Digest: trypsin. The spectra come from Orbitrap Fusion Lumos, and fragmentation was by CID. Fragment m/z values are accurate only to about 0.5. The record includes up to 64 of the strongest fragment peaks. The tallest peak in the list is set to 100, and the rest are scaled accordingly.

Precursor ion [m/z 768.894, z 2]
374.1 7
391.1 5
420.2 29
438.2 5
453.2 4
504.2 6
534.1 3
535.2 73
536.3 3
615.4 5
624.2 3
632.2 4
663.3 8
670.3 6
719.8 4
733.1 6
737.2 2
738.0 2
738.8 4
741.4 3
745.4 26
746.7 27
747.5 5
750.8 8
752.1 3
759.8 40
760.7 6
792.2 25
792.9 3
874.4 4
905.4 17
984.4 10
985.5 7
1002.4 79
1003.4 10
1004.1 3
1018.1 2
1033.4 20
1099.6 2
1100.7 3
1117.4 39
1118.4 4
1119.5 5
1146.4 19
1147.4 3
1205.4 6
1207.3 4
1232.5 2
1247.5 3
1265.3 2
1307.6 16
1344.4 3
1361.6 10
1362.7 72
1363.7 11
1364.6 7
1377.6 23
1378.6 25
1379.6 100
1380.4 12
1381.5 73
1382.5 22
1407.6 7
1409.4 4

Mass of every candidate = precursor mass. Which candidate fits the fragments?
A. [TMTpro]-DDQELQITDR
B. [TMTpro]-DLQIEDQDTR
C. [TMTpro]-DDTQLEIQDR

A
Matching b and y ions: 17 for A, 7 for B and 7 for C.

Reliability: 99%
Interpreted peaks: y3-NH3 374.1, y3 391.1, b1 420.2, y4 504.2, b2 535.2, b2 iso1 536.3, y5 632.2, b3 663.3, y6 745.4, precursor-H2O++ 759.8, b4 792.2, y7 874.4, b5 905.4, y8-H2O 984.4, y8 1002.4, y8 iso1 1003.4, b6 1033.4, y9 1117.4, y9 iso1 1118.4, b7 1146.4, b7 iso1 1147.4, b8 1247.5, b9 1362.7, b9 iso1 1363.7